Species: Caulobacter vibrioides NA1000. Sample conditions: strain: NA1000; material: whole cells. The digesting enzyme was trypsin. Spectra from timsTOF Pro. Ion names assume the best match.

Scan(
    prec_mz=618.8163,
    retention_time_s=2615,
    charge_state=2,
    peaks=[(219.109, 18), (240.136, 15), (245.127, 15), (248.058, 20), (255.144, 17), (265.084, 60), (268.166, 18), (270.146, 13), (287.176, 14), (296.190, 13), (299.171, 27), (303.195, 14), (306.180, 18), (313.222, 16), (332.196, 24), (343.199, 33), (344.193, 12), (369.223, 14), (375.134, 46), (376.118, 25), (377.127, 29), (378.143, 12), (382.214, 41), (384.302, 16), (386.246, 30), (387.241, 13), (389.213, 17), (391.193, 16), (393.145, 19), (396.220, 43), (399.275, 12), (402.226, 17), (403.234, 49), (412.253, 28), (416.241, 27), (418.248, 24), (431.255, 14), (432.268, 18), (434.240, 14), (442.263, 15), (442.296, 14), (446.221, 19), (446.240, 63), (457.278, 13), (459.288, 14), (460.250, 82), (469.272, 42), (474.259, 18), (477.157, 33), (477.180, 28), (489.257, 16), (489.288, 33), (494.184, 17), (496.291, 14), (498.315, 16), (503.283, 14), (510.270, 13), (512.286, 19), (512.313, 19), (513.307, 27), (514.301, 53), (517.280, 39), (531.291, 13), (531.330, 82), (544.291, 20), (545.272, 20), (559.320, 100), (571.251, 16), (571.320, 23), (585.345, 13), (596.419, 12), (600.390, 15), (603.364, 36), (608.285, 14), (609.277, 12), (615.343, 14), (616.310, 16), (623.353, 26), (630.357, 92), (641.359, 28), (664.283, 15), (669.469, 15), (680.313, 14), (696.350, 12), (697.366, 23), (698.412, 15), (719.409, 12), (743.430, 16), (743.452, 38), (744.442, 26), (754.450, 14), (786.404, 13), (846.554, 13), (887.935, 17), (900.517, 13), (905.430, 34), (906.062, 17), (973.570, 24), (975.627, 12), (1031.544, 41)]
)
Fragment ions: [(265.08, "y2 +MD"), (393.15, "y3 +Q"), (494.18, "y4 +T"), (905.43, "y9"), (219.11, "b2 +AF"), (332.20, "b3 +I"), (403.23, "b4 +A"), (460.25, "b5 +G"), (559.32, "b6 +V"), (630.36, "b7 +A"), (743.45, "b8 +L"), (375.13, "y3-H2O"), (376.12, "y3-NH3"), (477.16, "y4-NH3"), (299.17, "internal AGVA"), (389.21, "internal FIAG")]
Peptide matches:
* AFIAGVALTQMD: secure, 99%
Modified residues: none
Mass error: -3.2 ppm
Share of listed intensity explained: 28%
Species: Caulobacter vibrioides
Observed mass: 1235.618 Da
Cleavage: one end was not made by the enzyme